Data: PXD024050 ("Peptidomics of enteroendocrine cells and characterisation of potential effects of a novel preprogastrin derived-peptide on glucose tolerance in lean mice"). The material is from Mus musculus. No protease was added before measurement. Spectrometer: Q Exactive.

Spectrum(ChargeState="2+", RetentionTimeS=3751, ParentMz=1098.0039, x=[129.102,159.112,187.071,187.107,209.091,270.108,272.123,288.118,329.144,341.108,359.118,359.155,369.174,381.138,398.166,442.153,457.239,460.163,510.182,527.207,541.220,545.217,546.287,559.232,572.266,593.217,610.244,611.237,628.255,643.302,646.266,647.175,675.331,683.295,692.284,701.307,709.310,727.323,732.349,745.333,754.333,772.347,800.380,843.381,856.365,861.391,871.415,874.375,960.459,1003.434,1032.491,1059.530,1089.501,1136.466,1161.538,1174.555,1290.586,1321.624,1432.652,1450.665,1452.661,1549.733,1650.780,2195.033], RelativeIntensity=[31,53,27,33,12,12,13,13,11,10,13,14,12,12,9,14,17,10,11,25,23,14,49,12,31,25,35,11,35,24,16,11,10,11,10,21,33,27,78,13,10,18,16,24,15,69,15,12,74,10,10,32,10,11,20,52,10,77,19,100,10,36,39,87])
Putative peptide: SVGDGETVEFDVVEGEKGAEAA
Confidence: very high
Mods: none
Elemental formula: C92H143N23O39
Theoretical neutral mass: 2193.9914 Da
Mass error: +0.9 ppm
Share of listed intensity explained: 64%
Bond coverage: 13 of 21
Precursor neutral mass: 2193.993 Da
Peak identities:
* 546.287 = y6
* 675.331 = y7
* 732.349 = y8
* 861.391 = y9
* 960.459 = y10
* 1059.530 = y11
* 1174.555 = y12
* 1321.624 = y13
* 1450.665 = y14
* 1549.733 = y15
* 1650.780 = y16
* 187.107 = b2
* 359.155 = b4
* 545.217 = b6
* 646.266 = b7
* 745.333 = b8
* 874.375 = b9
* 1136.466 = b11
* 272.123 = y3-18
* 843.381 = y9-18
* 1432.652 = y14-18
* 398.166 = b5-18
* 527.207 = b6-18
* 628.255 = b7-18
* 727.323 = b8-18
* 856.365 = b9-18
* 1003.434 = b10-18
* 159.112 = a2
* 187.071 = int. GE
* 270.108 = int. GET-18
* 288.118 = int. GET
* 329.144 = int. VGDG
* 359.118 = int. GDGE